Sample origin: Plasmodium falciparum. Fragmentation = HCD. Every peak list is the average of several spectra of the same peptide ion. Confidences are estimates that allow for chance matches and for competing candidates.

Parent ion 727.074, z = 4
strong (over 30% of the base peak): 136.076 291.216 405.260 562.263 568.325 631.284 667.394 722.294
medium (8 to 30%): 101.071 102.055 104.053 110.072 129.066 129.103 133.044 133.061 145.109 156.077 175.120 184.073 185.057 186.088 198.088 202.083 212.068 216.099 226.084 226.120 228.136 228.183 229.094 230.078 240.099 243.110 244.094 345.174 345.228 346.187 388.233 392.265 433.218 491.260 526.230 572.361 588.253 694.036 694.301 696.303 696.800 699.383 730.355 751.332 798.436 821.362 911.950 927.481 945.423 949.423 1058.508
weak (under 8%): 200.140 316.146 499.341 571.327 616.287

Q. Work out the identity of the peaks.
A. immonium Q (101.07), immonium E (102.06), immonium M (104.05), immonium C(cam) (133.04), immonium Y (136.08), whole tag (145.11), int(NS-H2O) (184.07), int(QG) (186.09), int(VQ-CO) (200.14), int(NS) (202.08), int(NE-CO) (216.10), int(NE-H2O) (226.08), int(VQ) (228.14), int(NN) (229.09), int(QN) (243.11), int(NE) (244.09), y_1 (291.22), b_2 (346.19), y_2-NH3 (388.23), y_2 (405.26), b_3 (433.22), b_4 (562.26), y_3 (568.33), y_4 (667.39), a_5 (694.30), b_5 (722.29), y_5 (798.44), b_6 (821.36), y_6 (927.48), b_7 (949.42)

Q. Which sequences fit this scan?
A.
1. (+144.10)-SNSEC(+57.02)VQGQNMNEQNNEMVYNK(+144.10) - almost certain

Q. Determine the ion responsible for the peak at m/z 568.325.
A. Peak at m/z 568.325, assigned y_3: the last 3 residues (YNK), charge 1+.

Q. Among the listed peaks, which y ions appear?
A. y1, y2, y3, y4, y5 and y6.